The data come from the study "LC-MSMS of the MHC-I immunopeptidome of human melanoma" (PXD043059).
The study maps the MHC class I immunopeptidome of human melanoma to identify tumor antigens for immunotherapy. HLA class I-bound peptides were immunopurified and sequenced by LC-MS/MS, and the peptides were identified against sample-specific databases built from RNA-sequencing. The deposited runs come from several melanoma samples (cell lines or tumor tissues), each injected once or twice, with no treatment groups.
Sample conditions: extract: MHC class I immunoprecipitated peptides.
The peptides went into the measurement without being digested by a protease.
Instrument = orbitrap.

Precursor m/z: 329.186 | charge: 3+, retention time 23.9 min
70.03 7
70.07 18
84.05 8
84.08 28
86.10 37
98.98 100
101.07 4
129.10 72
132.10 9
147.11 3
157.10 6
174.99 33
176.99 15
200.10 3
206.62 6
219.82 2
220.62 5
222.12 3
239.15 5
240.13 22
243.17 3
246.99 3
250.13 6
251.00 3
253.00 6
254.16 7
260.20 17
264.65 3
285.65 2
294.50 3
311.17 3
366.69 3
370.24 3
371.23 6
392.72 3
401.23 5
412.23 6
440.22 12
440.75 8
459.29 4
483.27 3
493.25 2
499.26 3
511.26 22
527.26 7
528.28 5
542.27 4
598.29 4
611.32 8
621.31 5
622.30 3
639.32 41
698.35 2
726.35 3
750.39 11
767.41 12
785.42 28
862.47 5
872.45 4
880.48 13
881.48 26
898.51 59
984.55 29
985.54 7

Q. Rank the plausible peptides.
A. SPRGEAQKL, very strong, 99%

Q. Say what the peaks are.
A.
mz,ion
132.10,y1
260.20,y2
459.29,y4
401.23,y7++
898.51,y8
527.26,b5
598.29,b6
726.35,b7
243.17,y2-NH3
370.24,y3-H2O
371.23,y3-NH3
392.72,y7-NH3++
881.48,y8-NH3
440.75,y8-H2O++
157.10,a2
499.26,a5
698.35,a7
985.54,parent
440.22,int PRGE
511.26,int PRGEA
639.32,int PRGEAQ
70.07,imm P
84.05,imm E-H2O
84.08,imm K-NH3
86.10,imm L/I
101.07,imm Q